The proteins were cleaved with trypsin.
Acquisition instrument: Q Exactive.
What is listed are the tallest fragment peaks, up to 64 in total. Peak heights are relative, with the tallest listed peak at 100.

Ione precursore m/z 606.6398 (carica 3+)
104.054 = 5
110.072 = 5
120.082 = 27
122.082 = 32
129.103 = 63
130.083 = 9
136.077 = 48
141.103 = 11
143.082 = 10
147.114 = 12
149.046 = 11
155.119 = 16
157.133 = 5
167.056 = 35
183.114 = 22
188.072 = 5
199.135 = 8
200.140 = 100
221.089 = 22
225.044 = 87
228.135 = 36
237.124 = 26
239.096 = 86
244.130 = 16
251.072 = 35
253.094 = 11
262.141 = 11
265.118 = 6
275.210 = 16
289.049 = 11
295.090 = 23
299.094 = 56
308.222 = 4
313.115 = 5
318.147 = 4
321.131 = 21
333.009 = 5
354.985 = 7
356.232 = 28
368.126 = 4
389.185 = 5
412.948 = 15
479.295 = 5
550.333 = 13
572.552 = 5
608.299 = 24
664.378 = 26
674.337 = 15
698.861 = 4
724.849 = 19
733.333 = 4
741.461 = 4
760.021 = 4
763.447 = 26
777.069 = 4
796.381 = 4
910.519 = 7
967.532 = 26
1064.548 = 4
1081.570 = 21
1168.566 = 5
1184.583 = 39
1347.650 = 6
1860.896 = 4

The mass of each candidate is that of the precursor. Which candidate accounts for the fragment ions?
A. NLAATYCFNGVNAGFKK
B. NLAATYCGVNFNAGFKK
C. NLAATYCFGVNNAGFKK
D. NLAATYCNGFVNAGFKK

NLAATYCNGFVNAGFKK, labeled D. b and y ions matched to peaks: 12 for A, 11 for B, 11 for C and 14 for D.

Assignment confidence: confident
Ions assigned: 120.082 imm. F; 129.103 y1-H2O; 136.077 imm. Y; 147.114 y1; 200.140 a2; 228.135 b2; 244.130 AAT internal; 275.210 y2; 368.126 TYC internal; 479.295 y4; 550.333 y5; 664.378 y6; 674.337 y12++; 724.849 y13++; 763.447 y7; 910.519 y8; 967.532 y9; 1064.548 y10-NH3; 1081.570 y10; 1184.583 y11; 1347.650 y12